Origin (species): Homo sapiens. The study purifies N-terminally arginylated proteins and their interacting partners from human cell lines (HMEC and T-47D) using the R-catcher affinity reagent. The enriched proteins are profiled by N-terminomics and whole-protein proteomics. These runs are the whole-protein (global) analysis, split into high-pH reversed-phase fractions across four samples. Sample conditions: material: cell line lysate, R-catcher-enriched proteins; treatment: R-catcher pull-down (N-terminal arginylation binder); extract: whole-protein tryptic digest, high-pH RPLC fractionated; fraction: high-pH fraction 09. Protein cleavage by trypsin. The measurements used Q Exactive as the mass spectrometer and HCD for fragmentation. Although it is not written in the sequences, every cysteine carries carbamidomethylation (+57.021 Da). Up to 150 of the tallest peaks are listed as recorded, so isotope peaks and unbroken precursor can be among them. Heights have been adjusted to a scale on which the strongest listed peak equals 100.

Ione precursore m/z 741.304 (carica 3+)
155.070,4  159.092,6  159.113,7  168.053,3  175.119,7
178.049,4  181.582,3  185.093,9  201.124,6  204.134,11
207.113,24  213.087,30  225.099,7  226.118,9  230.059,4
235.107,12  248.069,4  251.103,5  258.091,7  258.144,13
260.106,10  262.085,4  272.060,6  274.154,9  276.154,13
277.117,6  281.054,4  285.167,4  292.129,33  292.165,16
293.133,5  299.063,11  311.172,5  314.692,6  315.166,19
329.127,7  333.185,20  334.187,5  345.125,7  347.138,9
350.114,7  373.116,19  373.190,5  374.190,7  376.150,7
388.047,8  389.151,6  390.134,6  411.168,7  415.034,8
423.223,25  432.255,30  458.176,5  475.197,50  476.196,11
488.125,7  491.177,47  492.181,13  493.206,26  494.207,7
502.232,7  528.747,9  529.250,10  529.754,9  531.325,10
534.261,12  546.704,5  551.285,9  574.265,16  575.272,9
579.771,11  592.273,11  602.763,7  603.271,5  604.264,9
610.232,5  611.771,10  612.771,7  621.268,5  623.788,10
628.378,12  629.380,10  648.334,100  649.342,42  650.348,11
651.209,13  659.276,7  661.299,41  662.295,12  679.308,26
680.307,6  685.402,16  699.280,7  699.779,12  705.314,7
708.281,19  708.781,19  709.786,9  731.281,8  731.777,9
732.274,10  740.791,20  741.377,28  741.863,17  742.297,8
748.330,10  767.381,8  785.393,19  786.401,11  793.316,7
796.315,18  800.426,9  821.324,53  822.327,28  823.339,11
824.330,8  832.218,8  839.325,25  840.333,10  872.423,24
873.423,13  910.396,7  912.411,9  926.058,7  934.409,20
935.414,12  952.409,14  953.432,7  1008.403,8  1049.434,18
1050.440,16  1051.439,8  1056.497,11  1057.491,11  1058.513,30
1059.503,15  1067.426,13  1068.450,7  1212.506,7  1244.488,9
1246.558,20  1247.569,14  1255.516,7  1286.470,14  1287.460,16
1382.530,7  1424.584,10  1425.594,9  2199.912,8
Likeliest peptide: no peptide assigned
Precursor neutral mass: 2220.890 Da